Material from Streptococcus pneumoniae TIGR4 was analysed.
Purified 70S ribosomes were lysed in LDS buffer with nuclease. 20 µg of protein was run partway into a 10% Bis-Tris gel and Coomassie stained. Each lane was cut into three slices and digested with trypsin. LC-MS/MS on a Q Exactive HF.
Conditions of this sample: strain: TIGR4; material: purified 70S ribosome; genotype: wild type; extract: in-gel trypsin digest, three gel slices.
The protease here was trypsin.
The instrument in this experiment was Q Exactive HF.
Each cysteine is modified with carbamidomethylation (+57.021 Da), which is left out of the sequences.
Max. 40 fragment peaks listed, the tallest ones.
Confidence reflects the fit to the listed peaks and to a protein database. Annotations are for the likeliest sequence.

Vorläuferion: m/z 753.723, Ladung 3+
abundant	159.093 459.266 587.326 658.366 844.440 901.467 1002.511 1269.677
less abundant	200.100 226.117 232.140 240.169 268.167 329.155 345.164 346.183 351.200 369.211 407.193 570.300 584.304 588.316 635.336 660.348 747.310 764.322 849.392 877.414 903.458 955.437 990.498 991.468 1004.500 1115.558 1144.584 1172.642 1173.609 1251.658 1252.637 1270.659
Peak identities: 232.140 is y2 +GR; 346.183 is y3 +N; 459.266 is y4 +I; 587.326 is y5 +Q; 658.366 is y6 +A; 844.440 is y7 +W; 901.467 is y8 +G; 1002.511 is y9 +T; 1269.677 is y12 +PGL; 635.336 is y12++; 407.193 is b3 +DKY; 764.322 is b7; 877.414 is b8 +I; 990.498 is b9 +L; 1144.584 is b11 +PG; 329.155 is y3-NH3; 570.300 is y5-NH3; 1251.658 is y12-H2O; 1252.637 is y12-NH3; 226.117 is b2-H2O; 268.167 is int. LPG; 369.211 is int. PGLT; 159.093 is Imm-W
Sequence: DKYGANDILPGLTGWAQINGR
Probability: 99%
PTMs: none
Chemical formula: C100H155N29O31
Calculated mass: 2258.1444 Da
Bonds covered: 13 of 20
Species: Streptococcus pneumoniae
Neutral mass: 2258.147 Da